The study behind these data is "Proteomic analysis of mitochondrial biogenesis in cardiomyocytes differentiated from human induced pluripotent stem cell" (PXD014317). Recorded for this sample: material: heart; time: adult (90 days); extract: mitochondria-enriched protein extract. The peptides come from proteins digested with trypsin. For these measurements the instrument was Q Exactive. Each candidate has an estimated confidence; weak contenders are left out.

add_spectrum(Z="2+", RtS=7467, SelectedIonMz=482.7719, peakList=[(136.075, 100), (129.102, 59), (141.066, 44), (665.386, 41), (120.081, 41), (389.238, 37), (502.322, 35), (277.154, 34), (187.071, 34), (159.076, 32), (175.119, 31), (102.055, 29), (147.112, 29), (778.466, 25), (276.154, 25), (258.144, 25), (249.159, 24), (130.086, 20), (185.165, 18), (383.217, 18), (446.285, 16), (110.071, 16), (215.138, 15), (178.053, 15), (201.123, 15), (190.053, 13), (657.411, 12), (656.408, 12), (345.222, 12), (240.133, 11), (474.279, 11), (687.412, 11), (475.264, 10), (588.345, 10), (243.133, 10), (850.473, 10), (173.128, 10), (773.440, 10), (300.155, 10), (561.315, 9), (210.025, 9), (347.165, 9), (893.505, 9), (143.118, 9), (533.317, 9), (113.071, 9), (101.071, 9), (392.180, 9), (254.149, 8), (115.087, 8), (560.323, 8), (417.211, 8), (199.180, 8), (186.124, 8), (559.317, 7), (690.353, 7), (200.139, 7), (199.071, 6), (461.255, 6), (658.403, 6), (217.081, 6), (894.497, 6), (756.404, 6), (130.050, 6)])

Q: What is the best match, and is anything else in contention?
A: ADLYILEK [99%]

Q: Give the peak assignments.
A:
mz,ion
147.112,y1
276.154,y2
389.238,y3
502.322,y4
665.386,y5
778.466,y6
187.071,b2
300.155,b3
129.102,y1-H2O
130.086,y1-NH3
258.144,y2-H2O
159.076,a2
392.180,int. DLY
102.055,Imm-E
136.075,Imm-Y